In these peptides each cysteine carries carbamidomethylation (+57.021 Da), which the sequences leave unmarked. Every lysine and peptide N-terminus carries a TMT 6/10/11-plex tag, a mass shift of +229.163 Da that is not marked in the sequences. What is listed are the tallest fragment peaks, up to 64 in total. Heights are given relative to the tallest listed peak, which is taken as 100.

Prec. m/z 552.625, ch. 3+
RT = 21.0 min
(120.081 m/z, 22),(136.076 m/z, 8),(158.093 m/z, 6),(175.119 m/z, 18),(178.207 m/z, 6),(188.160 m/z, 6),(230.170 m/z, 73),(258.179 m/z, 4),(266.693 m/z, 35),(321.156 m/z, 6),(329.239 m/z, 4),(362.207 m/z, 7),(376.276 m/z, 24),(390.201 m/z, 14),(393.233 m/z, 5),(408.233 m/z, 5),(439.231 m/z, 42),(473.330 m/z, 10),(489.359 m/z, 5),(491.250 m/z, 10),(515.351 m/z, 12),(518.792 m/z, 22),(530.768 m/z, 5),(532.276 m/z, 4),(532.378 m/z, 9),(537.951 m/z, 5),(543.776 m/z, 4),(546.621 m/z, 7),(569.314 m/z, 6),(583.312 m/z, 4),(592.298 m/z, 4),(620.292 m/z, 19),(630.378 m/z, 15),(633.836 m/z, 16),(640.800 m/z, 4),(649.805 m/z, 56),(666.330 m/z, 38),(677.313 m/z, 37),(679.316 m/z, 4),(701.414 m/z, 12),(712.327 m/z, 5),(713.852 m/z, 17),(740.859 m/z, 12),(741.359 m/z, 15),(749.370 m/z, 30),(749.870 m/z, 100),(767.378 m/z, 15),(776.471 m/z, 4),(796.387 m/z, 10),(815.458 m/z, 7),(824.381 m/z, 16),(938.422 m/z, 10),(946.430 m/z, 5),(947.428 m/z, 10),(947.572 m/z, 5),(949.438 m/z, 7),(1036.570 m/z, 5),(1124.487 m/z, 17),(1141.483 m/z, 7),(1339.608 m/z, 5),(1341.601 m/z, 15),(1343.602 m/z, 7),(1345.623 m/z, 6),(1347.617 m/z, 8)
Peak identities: y1 at 376.276, y2 at 532.378, y2++ at 266.693, y7 at 1036.570, y7++ at 518.792, y8++ at 583.312, y9++ at 633.836, b1 at 390.201, b2 at 491.250, b3 at 620.292, b4 at 677.313, b5 at 824.381, b6 at 938.422, b8 at 1124.487, b9++ at 640.800, y2-NH3 at 515.351, y2-NH3++ at 258.179, y3-NH3 at 630.378, y4-NH3 at 701.414, y5-NH3 at 815.458, y5-NH3++ at 408.233, a1 at 362.207, a3 at 592.298, a5 at 796.387, precursor-H2O+++ at 546.621, immonium F at 120.081, cleaved tag at 230.170
Assignment: CTEGFNADRK
Match confidence: near certain, 99%
Modifications: only the fixed ones
Elemental formula: C64[13C]8H116N18[15N]2O22S
Monoisotopic mass: 1654.8503 Da
Intensity explained: 45%
Source protein: SMB domain-containing protein (VTN, A0ABI8A335)
Position in protein: 28-37
Neutral mass: 1654.853 Da

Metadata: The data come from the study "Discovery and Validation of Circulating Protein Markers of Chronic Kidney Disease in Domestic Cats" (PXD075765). The sample derives from Felis catus. The study sought serum protein biomarkers for early detection of chronic kidney disease in domestic cats. Serum from cats with chronic kidney disease and healthy control cats was profiled by shotgun proteomics in two independent cohorts. For digestion, trypsin was used. MS/MS acquired on Orbitrap Fusion Lumos.